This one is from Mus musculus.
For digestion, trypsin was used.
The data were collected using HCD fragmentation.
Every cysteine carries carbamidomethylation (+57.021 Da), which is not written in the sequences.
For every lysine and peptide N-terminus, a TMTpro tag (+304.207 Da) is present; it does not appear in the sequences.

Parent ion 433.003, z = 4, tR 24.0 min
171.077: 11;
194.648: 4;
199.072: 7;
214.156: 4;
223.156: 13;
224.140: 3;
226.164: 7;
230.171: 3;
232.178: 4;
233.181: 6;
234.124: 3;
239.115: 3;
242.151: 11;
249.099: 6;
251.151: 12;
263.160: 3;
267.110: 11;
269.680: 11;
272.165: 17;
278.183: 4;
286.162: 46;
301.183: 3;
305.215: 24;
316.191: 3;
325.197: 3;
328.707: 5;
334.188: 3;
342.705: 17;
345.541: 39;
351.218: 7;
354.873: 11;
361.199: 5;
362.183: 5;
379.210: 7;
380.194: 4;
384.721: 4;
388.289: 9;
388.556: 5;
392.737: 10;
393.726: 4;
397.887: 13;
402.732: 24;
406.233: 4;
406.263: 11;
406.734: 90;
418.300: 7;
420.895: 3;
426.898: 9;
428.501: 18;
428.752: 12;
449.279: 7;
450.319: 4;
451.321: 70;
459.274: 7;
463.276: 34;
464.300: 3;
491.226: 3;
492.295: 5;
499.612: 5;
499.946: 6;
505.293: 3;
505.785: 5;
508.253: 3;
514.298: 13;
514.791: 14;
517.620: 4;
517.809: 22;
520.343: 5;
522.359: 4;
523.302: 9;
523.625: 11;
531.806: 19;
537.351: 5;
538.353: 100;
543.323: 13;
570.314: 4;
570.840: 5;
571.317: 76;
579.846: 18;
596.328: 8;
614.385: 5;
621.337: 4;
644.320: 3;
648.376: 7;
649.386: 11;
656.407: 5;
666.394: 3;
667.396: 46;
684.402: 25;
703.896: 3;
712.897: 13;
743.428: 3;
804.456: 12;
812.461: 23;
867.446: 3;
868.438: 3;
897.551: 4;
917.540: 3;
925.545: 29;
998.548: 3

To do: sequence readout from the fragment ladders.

The neutral mass calculated from the precursor m/z 433.003 and charge 4+ is 1727.983 Da.

Take water plus a proton (19.018) as the start and read the y series from the C-terminus:
y1 451.321: +432.303 = K(+304.21)
y2 538.353: +87.032 = S
y3 667.396: +129.043 = E
y4 804.456: +137.060 = H
y5 917.540: +113.084 = L/I
The gap from the last y ion to the whole peptide (MH+) is 811.45, which corresponds to an open gap

b ladder from the N-terminus, baseline proton = 1.007:
b2 571.317: +570.310 = a mass that would fit E + H, after taking off the terminal +304.21
b3 684.402: +113.085 = L/I
b4 812.461: +128.059 = Q
b5 925.545: +113.084 = L/I

Putting the steps together: [570.310 Da]LQLHESK. This is not a full sequence. Leu and Ile weigh the same, so both are written L.

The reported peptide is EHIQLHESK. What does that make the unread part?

[TMTpro]-EH accounts for the 570.310 gap (calc. 570.309).
Peptide mass: 1727.982 Da (calculated).

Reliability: 99%
Ion assignments:
| m/z | ion |
|---|---|
| 451.321 | y1 |
| 226.164 | y1 2+ |
| 538.353 | y2 |
| 269.680 | y2 2+ |
| 667.396 | y3 |
| 804.456 | y4 |
| 402.732 | y4 2+ |
| 917.540 | y5 |
| 459.274 | y5 2+ |
| 523.302 | y6 2+ |
| 579.846 | y7 2+ |
| 648.376 | y8 2+ |
| 571.317 | b2 |
| 286.162 | b2 2+ |
| 684.402 | b3 |
| 342.705 | b3 2+ |
| 812.461 | b4 |
| 406.734 | b4 2+ |
| 925.545 | b5 |
| 463.276 | b5 2+ |
| 531.806 | b6 2+ |
| 354.873 | b6 3+ |
| 596.328 | b7 2+ |
| 397.887 | b7 3+ |
| 426.898 | b8 3+ |
| 520.343 | y2-H2O |
| 649.386 | y3-H2O |
| 325.197 | y3-H2O 2+ |
| 393.726 | y4-H2O 2+ |
| 514.298 | y6-H2O 2+ |
| 514.791 | y6-NH3 2+ |
| 570.840 | y7-H2O 2+ |
| 666.394 | b3-H2O |
| 406.263 | a1 |
| 543.323 | a2 |
| 656.407 | a3 |
| 897.551 | a5 |
| 428.501 | prec-H2O 4+ |
| 428.752 | prec-NH3 4+ |
| 214.156 | int(IQ-CO) |
| 223.156 | int(HI-CO) |
| 239.115 | int(HE-CO) |
| 242.151 | int(IQ) |
| 249.099 | int(HE-H2O) |
| 251.151 | int(HI) |
| 267.110 | int(HE) |
| 362.183 | int(LHE-H2O) |
| 379.210 | int(HIQ) |
| 380.194 | int(LHE) |
| 492.295 | int(HIQL) |
| 508.253 | int(QLHE) |
| 305.215 | cleaved tag |